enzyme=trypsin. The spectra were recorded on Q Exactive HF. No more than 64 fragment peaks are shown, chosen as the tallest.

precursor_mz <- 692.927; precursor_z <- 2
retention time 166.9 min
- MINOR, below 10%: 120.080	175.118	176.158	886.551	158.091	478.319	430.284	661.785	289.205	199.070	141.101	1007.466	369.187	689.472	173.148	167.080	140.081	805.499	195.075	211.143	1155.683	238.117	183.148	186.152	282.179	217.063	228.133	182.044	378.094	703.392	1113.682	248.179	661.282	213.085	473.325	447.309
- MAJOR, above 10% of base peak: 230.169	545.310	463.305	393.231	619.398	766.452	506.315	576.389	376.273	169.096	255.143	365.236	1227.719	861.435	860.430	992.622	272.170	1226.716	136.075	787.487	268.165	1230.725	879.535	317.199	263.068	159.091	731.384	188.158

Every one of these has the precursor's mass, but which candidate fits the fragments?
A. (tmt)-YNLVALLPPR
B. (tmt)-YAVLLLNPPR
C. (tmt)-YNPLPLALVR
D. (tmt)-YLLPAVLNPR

Answer: D

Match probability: 99%
Assigned peaks: 136.08 immonium Y, 158.09 y1-NH3, 175.12 y1, 230.17 tag ion, 255.14 y2-NH3, 268.17 internal PAV, 272.17 y2, 282.18 internal LPA, 365.24 a1, 369.19 y3-NH3, 393.23 b1, 478.32 a2, 506.32 b2, 619.40 b3, 766.45 y7, 787.49 b5, 879.54 y8, 886.55 b6, 992.62 y9, 1113.68 b8